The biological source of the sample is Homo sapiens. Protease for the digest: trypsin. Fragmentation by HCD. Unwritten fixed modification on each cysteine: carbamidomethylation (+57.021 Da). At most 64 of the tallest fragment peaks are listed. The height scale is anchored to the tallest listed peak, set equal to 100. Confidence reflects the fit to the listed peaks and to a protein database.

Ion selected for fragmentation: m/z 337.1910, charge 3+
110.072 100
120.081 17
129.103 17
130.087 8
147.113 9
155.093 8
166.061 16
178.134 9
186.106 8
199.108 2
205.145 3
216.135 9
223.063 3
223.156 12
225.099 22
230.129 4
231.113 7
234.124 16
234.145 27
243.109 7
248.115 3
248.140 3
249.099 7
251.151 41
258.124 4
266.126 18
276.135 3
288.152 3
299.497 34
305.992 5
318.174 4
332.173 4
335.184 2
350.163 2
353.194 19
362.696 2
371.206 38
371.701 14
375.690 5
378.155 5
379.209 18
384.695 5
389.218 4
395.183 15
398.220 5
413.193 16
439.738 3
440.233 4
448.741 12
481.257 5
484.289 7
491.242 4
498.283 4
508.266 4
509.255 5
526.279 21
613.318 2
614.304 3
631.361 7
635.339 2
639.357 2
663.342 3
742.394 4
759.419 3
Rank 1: LHQFLHSK
Reliability: 99%
PTMs: none | Monoisotopic mass: 1008.5505 Da | Precursor mass error: +0.7 ppm | Matched intensity: 76% | Bond coverage: 7 of 7 | Protein: E3 ubiquitin-protein ligase TRIM69 (TRIM69, Q86WT6) | Species: Homo sapiens | Stretches of unproven order: none
Peak identities: y1 (147.113); y2 (234.145); y3 (371.206); y3^2 (186.106); y4 (484.289); y5 (631.361); y6 (759.419); y7^2 (448.741); y7^3 (299.497); b2 (251.151); b3 (379.209); b4 (526.279); b5 (639.357); y1-H2O (129.103); y1-NH3 (130.087); y2-H2O (216.135); y3-H2O (353.194); y6-NH3 (742.394); y6-NH3^2 (371.701); y7-H2O^2 (439.738); b4-H2O (508.266); b4-NH3 (509.255); a2 (223.156); a4 (498.283); internal HS (225.099); internal QF-CO (248.140); internal HQ (266.126); internal QF (276.135); internal QFL (389.218); internal FLH (398.220); internal HQF (413.193); Imm-H (110.072); Imm-F (120.081)